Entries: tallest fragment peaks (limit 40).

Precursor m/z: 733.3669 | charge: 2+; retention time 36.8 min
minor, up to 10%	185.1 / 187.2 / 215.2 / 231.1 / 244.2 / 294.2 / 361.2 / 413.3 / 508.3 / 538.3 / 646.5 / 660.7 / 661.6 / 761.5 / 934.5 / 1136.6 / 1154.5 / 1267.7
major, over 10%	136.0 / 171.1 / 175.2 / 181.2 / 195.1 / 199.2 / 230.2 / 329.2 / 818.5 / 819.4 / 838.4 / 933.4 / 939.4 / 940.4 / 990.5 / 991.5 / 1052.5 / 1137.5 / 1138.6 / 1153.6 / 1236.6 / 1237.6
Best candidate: TQVFGN[Deamidated]GGPVFWR, 98%
Modified residues: deamidation on N6
Theoretical neutral mass: 1464.7150 Da
Error: +2.9 ppm
Matched intensity: 66%
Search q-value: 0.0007
Measured neutral mass: 1464.719 Da
Peak labels: 175.2 y1, 361.2 y2, 508.3 y3, 761.5 y6, 818.5 y7, 933.4 y8, 990.5 y9, 1137.5 y10, 1236.6 y11, 230.2 b2, 329.2 b3, 819.4 y7 iso1, 934.5 y8 iso1, 991.5 y9 iso1, 1138.6 y10 iso1, 1237.6 y11 iso1

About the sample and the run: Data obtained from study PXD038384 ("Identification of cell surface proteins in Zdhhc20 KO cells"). The sample was taken from Mus musculus. Experimental condition: material: pancreatic cancer cells; genotype: wild type (parental); extract: cell surface biotinylation enrichment. Enzyme: trypsin. Instrument: Orbitrap Fusion Lumos; fragmentation: HCD. MS2 resolution: low (0.5 m/z tolerance).